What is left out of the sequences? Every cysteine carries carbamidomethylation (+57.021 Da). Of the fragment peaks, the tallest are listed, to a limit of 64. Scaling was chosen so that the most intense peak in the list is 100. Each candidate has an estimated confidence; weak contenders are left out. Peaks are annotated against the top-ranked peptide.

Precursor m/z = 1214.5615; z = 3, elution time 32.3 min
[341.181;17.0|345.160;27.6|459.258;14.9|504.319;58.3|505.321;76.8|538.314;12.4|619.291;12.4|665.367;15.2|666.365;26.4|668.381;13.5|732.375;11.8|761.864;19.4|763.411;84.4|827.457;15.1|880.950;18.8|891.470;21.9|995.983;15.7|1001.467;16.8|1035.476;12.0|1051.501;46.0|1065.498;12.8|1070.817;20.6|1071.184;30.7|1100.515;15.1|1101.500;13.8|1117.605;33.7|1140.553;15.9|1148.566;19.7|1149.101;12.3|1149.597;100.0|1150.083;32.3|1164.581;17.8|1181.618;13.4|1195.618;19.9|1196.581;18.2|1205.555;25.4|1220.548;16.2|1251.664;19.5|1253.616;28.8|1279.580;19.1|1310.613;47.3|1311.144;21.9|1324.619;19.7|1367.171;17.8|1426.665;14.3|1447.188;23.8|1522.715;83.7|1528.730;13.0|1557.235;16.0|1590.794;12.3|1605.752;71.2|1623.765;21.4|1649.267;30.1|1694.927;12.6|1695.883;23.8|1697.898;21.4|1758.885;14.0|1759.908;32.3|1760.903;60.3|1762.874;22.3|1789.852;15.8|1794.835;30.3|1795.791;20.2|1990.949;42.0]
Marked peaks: 345.160 is b3+ | 666.365 is y6+ | 761.864 is y13++ | 763.411 is y7+ | 891.470 is y8+ | 995.983 is y18++ | 1001.467 is b19-NH3++ | 1051.501 is y9+ | 1100.515 is b21-NH3++ | 1164.581 is y10+ | 1196.581 is y21++ | 1253.616 is y23++ | 1310.613 is y24++ | 1324.619 is y11+ | 1367.171 is y25++ | 1447.188 is y26++ | 1522.715 is y13+ | 1528.730 is y27++ | 1557.235 is y28++ | 1605.752 is y29++ | 1623.765 is y14+ | 1794.835 is y16+ | 1990.949 is y18+
Best match: AICSPGYCLNGGICKPVGNTPTCICQPGYTGLR
Posterior probability: 0.99
PTMs: only the fixed ones | Precursor error: -2.5 ppm | Explained intensity: 42% | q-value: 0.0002 | Order not shown by the fragments: A1-C3, I13-K15, P16-V17, G18-N19, P21-T22, G28-R33

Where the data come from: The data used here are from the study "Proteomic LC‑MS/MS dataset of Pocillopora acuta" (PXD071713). Organism of origin: Pocillopora acuta. Recorded for this sample: material: whole larvae (pool of 10); time: stage 4 settler. Cleavage enzyme: trypsin. Tandem mass spectra were obtained on Q Exactive HF by means of HCD fragmentation.